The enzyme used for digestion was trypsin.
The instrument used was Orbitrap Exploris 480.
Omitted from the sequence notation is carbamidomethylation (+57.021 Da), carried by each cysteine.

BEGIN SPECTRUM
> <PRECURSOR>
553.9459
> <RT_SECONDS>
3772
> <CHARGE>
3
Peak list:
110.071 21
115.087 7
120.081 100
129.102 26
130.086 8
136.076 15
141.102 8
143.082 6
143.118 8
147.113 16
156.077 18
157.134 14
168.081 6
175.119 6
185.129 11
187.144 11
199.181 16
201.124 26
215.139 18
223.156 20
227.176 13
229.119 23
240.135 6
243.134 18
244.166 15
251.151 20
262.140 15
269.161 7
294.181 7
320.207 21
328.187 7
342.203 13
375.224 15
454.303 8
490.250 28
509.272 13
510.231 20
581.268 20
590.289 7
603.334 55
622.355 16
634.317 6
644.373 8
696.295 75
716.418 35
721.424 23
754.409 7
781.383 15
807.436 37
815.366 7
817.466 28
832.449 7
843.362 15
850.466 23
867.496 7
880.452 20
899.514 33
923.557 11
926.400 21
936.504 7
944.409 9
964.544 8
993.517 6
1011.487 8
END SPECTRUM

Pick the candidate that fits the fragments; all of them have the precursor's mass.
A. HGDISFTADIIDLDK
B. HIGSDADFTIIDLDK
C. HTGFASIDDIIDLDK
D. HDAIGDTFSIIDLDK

Select B (HIGSDADFTIIDLDK). Matches (b and y ions) = 8 for A, 13 for B, 7 for C and 7 for D.

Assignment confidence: 0.99
Labelled peaks:
m/z 110.071: imm H
m/z 120.081: imm F
m/z 129.102: y(1)-18
m/z 130.086: y(1)-17
m/z 147.113: y(1)
m/z 187.144: TI-28 internal
m/z 199.181: II-28 internal
m/z 201.124: ID-28 internal
m/z 215.139: TI internal
m/z 223.156: a(2)
m/z 227.176: II internal
m/z 229.119: ID internal
m/z 251.151: b(2)
m/z 262.140: y(2)
m/z 342.203: IID internal
m/z 375.224: y(3)
m/z 490.250: y(4)
m/z 510.231: b(5)
m/z 581.268: b(6)
m/z 603.334: y(5)
m/z 696.295: b(7)
m/z 716.418: y(6)
m/z 815.366: a(8)
m/z 817.466: y(7)
m/z 843.362: b(8)
m/z 926.400: b(9)-18
m/z 944.409: b(9)